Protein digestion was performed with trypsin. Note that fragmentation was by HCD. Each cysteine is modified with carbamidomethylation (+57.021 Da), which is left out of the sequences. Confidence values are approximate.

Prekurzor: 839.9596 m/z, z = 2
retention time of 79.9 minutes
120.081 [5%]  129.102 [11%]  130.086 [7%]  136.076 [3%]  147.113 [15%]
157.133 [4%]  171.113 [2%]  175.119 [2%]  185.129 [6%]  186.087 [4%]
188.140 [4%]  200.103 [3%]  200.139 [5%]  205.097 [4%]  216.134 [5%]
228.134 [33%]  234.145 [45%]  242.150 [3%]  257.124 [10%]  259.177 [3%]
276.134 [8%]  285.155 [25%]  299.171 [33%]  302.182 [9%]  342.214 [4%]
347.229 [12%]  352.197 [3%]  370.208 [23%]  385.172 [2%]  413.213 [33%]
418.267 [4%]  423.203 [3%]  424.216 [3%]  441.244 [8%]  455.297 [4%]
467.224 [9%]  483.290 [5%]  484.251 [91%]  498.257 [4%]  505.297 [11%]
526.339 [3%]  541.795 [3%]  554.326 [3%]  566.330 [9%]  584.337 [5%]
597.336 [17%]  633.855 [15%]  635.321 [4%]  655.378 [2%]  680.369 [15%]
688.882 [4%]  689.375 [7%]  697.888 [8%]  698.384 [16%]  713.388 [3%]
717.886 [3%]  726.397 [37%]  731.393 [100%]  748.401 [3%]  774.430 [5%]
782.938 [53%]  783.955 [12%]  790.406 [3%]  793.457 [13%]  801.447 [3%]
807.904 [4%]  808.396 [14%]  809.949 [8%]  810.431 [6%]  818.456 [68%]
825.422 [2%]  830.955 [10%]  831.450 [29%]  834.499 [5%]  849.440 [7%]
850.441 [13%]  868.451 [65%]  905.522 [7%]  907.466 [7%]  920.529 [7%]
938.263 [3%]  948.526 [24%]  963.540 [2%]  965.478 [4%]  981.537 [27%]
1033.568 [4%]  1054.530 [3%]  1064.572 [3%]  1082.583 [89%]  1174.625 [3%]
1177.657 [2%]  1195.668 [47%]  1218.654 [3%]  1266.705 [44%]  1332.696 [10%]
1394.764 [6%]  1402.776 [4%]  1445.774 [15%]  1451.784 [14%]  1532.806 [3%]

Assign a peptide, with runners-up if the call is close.
[Carbamyl]-ALGQAITLHPESAISK
Probability correct: 99%

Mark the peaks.
y1-H2O: 129.10
y1-NH3: 130.09
y1: 147.11
internal AI-CO: 157.13
internal LG: 171.11
internal AI: 185.13
internal GQ: 186.09
internal QA: 200.10
a2: 200.14
y2-H2O: 216.13
b2: 228.13
y2: 234.15
internal GQA: 257.12
b3: 285.16
internal LGQ: 299.17
y3: 347.23
internal TLH: 352.20
internal LGQA: 370.21
internal PESA: 385.17
b4: 413.21
y4: 418.27
b5-NH3: 467.22
b5: 484.25
internal PESAI: 498.26
y5: 505.30
y10 2+: 541.80
b6: 597.34
y12 2+: 633.86
b7-H2O: 680.37
y13-H2O 2+: 688.88
y13-NH3 2+: 689.38
y13 2+: 697.89
b7: 698.38
y7-H2O: 713.39
y14-NH3 2+: 717.89
y14 2+: 726.40
y7: 731.39
y15-NH3 2+: 774.43
y15 2+: 782.94
b8-H2O: 793.46
p-H2O 2+: 830.96
p-NH3 2+: 831.45
y8-H2O: 850.44
y8: 868.45
a9: 920.53
b9: 948.53
y9: 981.54
y10-H2O: 1064.57
y10: 1082.58
b11: 1174.63
y11-H2O: 1177.66
y11: 1195.67
y12: 1266.71
b13: 1332.70
y13: 1394.76
b14: 1445.77
y14: 1451.78
b15: 1532.81